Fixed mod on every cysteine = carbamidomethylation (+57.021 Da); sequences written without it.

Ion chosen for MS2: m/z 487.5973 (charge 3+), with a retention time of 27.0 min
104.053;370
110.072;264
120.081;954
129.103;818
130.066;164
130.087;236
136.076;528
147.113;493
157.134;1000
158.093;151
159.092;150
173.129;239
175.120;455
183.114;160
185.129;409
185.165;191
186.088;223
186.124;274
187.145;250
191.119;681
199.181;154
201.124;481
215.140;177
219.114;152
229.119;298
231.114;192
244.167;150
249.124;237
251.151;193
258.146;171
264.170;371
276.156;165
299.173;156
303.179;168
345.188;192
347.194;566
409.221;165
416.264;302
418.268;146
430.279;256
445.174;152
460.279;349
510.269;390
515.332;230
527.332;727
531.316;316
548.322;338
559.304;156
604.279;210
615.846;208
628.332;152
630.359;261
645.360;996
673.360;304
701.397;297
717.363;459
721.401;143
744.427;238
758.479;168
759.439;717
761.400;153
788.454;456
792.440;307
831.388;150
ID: MNKTELVNAIAEK - 99%
Elemental formula: C62H109N17O21S
Calculated mass: 1459.7705 Da
Bonds covered: 8 of 12
Annotated peaks: y1 = 147.113, y2 = 276.156, y3 = 347.194, y4 = 460.279, y5 = 531.316, y6 = 645.360, y7 = 744.427, b5 = 604.279, b6 = 717.363, y1-18 = 129.103, y1-17 = 130.087, y2-18 = 258.146, y6-17 = 628.332, b4-18^2+ = 229.119, internal NAI = 299.173, immonium M = 104.053

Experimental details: Sample details: organism: mouse cecal microbiota; treatment: 100% U-13C glucose labelling; medium: deoxygenated M9 medium with 0.3 g/L sodium thioglycolate; setting: anaerobic incubation. Protease for the digest: trypsin. The fragmentation method was HCD, and the measurements were made on Orbitrap Fusion Lumos.